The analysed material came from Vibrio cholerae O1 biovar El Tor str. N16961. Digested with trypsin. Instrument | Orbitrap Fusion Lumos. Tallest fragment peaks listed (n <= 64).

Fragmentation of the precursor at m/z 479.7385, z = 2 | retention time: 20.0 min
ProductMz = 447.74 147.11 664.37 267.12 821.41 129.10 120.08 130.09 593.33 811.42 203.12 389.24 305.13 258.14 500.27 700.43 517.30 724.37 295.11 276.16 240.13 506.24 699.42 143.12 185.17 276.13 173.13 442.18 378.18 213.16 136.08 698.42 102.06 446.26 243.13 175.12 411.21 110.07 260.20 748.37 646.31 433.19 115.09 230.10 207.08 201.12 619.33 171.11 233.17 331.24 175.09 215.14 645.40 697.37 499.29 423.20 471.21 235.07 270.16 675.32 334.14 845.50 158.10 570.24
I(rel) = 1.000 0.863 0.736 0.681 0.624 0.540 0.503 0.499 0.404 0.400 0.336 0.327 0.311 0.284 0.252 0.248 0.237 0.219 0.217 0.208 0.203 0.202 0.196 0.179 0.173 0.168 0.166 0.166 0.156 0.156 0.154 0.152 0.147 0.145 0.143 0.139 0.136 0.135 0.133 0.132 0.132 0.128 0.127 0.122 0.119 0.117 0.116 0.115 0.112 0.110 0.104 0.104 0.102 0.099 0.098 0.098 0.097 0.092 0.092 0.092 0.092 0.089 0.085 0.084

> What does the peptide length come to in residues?
Number of residues: 7.

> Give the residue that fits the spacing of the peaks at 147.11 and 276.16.
The gap amounts to 129.05; the matching residue is glutamate (E) at residue mass 129.04.

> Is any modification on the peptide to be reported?
Modified: yes (oxidation on M1).

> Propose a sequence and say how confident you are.
#1 M(ox)FFQIEK: 99%

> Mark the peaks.
147.11 = y1, 276.16 = y2, 389.24 = y3, 517.30 = y4, 664.37 = y5, 295.11 = b2, 442.18 = b3, 570.24 = b4, 129.10 = y1-H2O, 130.09 = y1-NH3, 258.14 = y2-H2O, 499.29 = y4-H2O, 500.27 = y4-NH3, 378.18 = b3-CH4SO, 506.24 = b4-CH4SO, 619.33 = b5-CH4SO, 748.37 = b6-CH4SO, 267.12 = a2, 447.74 = prec-CH4SO 2+, 423.20 = internal-FFQ, 102.06 = imm(E), 120.08 = imm(F)
Looks chimeric with: M(ox)SMFDAIK (2+), giving 235.07 = b2, 260.20 = y2, 331.24 = y3, 446.26 = y4, 593.33 = y5, 724.37 = y6